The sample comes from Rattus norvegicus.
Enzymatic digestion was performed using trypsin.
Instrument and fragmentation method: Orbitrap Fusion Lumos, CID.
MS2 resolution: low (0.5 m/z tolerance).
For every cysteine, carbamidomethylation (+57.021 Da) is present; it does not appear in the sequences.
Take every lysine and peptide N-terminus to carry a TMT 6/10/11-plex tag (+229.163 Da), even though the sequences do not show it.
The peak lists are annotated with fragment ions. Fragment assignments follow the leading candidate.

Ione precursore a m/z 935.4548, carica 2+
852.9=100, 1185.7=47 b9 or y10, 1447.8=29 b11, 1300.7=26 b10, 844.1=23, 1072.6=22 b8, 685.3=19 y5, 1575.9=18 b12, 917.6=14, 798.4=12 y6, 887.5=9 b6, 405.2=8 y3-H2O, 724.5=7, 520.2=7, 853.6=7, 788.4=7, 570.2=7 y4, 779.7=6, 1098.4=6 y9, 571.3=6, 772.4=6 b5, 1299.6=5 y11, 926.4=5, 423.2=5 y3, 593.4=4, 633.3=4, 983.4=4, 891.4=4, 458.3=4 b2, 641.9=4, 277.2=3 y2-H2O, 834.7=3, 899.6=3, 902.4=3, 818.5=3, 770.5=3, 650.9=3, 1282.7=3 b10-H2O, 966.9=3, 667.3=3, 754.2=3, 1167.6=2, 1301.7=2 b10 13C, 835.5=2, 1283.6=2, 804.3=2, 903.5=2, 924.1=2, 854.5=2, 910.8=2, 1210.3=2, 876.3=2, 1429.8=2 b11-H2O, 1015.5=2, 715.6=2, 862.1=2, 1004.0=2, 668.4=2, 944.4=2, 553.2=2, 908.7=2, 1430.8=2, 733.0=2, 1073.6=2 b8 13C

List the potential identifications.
{"LDLNSDGQLDFQEF": "firm"}

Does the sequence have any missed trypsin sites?
It has none.